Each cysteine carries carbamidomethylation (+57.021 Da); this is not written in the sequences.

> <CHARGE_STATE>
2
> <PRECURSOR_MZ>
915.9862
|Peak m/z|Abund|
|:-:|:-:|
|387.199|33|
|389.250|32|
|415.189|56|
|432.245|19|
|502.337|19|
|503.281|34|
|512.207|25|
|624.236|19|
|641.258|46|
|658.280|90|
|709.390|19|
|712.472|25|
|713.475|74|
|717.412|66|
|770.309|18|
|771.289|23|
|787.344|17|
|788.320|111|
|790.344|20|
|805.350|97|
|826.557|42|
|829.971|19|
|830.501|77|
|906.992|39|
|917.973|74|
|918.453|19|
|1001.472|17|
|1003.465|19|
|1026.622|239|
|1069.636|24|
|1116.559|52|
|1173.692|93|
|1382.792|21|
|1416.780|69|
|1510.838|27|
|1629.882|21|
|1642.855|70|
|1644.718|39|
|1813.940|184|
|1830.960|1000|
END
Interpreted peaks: 432.245 is y4, 503.281 is y5, 717.412 is y6, 830.501 is y7, 1026.622 is y9, 1173.692 is y10, 1416.780 is y12, 1629.882 is y14, 415.189 is b4, 658.280 is b6, 805.350 is b7, 1001.472 is b9, 512.207 is b5-17, 641.258 is b6-17, 787.344 is b7-18, 788.320 is b7-17, 387.199 is a4, 1830.960 is precursor
First choice: SNNVNEFPVLK[hydroxyisobutyryl]ADGIK - probable
Modified residues: hydroxyisobutyrylation on K11 | Mass error: +3.0 ppm | Intensity explained: 71% | Bonds covered: 8 of 15 | Source protein: Exportin-2 (Cse1l, Q9ERK4) | Protein positions: 471-486 | Measured neutral mass: 1829.958 Da

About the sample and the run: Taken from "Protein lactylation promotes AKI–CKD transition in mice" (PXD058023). Biological source: Mus musculus. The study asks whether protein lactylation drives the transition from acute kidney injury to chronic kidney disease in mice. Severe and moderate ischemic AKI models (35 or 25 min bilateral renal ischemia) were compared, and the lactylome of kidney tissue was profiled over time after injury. The sample: material: kidney. The proteins had been digested by trypsin. Which instrument? timsTOF Pro. Where isotope peaks gave a fragment's charge, it was converted to its singly charged m/z.